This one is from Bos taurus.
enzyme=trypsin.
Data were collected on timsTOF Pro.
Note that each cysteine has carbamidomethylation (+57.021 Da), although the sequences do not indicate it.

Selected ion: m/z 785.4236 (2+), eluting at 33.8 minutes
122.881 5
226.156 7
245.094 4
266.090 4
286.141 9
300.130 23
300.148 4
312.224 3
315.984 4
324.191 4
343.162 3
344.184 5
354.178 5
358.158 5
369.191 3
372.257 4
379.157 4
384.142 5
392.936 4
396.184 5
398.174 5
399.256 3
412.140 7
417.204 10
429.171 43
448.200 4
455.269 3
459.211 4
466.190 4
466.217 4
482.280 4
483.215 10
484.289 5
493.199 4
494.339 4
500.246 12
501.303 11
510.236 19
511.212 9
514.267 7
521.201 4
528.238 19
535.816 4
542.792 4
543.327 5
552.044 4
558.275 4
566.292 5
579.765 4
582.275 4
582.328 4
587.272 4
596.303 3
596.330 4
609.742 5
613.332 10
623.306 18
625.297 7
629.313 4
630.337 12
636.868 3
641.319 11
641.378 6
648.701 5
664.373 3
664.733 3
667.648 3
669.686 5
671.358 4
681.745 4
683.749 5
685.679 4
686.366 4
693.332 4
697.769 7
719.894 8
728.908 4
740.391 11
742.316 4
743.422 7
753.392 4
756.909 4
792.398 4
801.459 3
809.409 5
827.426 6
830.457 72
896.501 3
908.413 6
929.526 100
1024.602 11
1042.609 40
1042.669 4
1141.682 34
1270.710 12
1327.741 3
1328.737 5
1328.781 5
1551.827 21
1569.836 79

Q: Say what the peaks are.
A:
| m/z | ion |
|---|---|
| 372.257 | y3 |
| 501.303 | y4 |
| 630.337 | y5 |
| 743.422 | y6 |
| 830.457 | y7 |
| 929.526 | y8 |
| 1042.609 | y9 |
| 1141.682 | y10 |
| 1270.710 | y11 |
| 1327.741 | y12 |
| 664.373 | y12^2+ |
| 756.909 | y14^2+ |
| 300.130 | b4 |
| 429.171 | b5 |
| 528.238 | b6 |
| 641.319 | b7 |
| 740.391 | b8 |
| 827.426 | b9 |
| 226.156 | y2-H2O |
| 1024.602 | y9-H2O |
| 719.894 | y13-NH3^2+ |
| 412.140 | b5-NH3 |
| 510.236 | b6-H2O |
| 511.212 | b6-NH3 |
| 623.306 | b7-H2O |
| 809.409 | b9-H2O |
| 500.246 | a6 |
| 613.332 | a7 |
| 1569.836 | parent |
| 286.141 | internal GEV |
| 312.224 | internal VIV |
| 399.256 | internal VIVS |
| 1328.737 | y12 13C |

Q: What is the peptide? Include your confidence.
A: GGQGEVIVSIEEKPK (prob. 99%)

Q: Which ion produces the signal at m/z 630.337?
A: mz=630.337; ion=y5; description=the last 5 residues (EEKPK), charge 1+